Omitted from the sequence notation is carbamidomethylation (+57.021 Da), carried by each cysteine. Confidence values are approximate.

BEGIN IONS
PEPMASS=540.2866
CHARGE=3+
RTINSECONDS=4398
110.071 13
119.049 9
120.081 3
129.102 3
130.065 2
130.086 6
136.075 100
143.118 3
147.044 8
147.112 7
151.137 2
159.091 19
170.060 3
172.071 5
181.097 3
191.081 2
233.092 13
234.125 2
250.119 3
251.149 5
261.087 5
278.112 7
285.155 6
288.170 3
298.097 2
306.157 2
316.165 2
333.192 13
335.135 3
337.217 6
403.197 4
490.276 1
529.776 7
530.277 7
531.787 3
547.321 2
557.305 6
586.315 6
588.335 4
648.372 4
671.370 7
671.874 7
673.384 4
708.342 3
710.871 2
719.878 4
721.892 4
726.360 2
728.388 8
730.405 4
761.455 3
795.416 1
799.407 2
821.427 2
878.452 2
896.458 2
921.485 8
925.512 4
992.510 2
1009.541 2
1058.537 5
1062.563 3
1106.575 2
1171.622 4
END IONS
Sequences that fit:
1) YNGILHCLTTIWK - 0.99
Molecular formula: C75H115N19O19S
Precursor mass error: +2.6 ppm
Explained intensity: 68%
Observed mass: 1617.838 Da
Fragment ions:
110.071: H immonium
129.102: y1-H2O
130.086: y1-NH3
136.075: Y immonium
147.112: y1
159.091: W immonium
172.071: NG internal
250.119: a2
251.149: LH internal
261.087: b2-NH3
278.112: b2
285.155: NGI internal
298.097: HC internal
316.165: y2-NH3
333.192: y2
335.135: b3
529.776: y8++
530.277: y8++ isotope
547.321: y4
586.315: y9++
648.372: y5
671.370: y11++
671.874: y11++ isotope
719.878: y12-NH3++
728.388: y12++
761.455: y6
921.485: y7
1058.537: y8
1171.622: y9

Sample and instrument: The sample under study is from Homo sapiens. Sample conditions: extract: diGly (K-epsilon-GG) ubiquitin remnant enrichment; method: triplex SILAC (light/medium/heavy), basic reversed-phase fractionation, Q Exactive; silac mix: light lenalidomide 1 uM, medium lenalidomide 0.1 uM, heavy DMSO; fraction: 4. Enzyme: trypsin. Fragment ions were generated by HCD.